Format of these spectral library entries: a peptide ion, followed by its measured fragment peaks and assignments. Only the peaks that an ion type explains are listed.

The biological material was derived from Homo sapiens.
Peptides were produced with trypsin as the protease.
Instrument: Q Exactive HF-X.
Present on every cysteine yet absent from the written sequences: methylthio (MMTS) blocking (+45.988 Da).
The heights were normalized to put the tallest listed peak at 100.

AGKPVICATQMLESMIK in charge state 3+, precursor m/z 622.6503
104.053 27 Imm-M
120.081 44 b3-18(2+)
129.103 86 y1-18
130.086 35 y1-17
147.114 55 y1
186.123 36 int. GK
197.129 27 int. PV
230.114 28 int. TQ
260.198 27 y2
478.267 48 y4
566.367 61 b6
607.314 58 y5
715.358 34 b7
720.399 63 y6
786.409 42 b8
851.443 100 y7
962.473 37 y8-17
979.497 31 y8
Est. probability: 99%

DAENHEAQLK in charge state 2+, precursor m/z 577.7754
101.071 9 Imm-Q
102.055 16 Imm-E
110.071 21 Imm-H
129.102 81 y1-18
130.086 52 y1-17
147.113 100 y1
159.076 60 a2
187.071 59 b2
226.081 8 int. EN-18
242.187 9 y2-18
244.092 8 int. EN
252.109 8 int. NH
260.196 52 y2
298.104 8 b3-18
316.113 22 b3
329.145 7 int. EAQ
363.199 19 y6(2+)
381.152 8 int. ENH
388.257 10 y3
411.707 16 y7-17(2+)
420.221 46 y7(2+)
459.289 41 y4
466.201 6 int. HEAQ
475.738 37 y8-18(2+)
476.233 19 y8-17(2+)
484.744 29 y8(2+)
511.748 11 y9-17(2+)
520.262 57 y9(2+)
567.212 26 b5
568.771 21 precursor-18(2+)
569.262 95 precursor-17(2+)
588.335 49 y5
696.261 34 b6
725.394 49 y6
767.293 34 b7
839.436 34 y7
867.354 10 a8
878.332 18 b8-17
895.354 73 b8
968.477 21 y8
991.416 11 b9-17
1008.444 33 b9
Est. probability: 99%